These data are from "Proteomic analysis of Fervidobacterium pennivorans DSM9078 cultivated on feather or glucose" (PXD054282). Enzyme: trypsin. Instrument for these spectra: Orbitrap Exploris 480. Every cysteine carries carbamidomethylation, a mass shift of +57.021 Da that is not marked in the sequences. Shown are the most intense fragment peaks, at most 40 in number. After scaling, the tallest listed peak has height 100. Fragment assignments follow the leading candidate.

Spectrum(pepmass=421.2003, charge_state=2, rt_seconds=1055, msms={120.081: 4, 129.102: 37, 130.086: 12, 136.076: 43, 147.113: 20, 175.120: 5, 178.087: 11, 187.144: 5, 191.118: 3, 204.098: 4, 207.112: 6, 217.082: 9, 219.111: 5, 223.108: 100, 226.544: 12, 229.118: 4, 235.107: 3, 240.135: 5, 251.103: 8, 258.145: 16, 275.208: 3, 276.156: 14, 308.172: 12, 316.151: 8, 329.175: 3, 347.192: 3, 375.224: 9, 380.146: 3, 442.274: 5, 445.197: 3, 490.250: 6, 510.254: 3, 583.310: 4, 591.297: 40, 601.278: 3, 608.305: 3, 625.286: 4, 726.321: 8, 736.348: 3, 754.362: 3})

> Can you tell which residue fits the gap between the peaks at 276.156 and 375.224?
Between the peaks lies a gap of 99.068, matching valine (V), for which the residue mass is 99.068.

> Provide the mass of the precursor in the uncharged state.
840.386 Da, from (m/z − 1.00728) × 2.

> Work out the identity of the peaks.
129.10 y1-H2O | 130.09 y1-NH3 | 136.08 imm Y | 147.11 y1 | 217.08 int(TD) | 223.11 a2 | 229.12 int(VE) | 251.10 b2 | 258.15 y2-H2O | 276.16 y2 | 316.15 int(TDV) | 375.22 y3 | 380.15 int(YTD) | 490.25 y4 | 591.30 y5 | 736.35 y6-H2O | 754.36 y6

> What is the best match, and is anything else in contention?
{"SYTDVEK": 0.99}

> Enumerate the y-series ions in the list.
y1, y2, y3, y4, y5 and y6.

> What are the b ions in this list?
b2.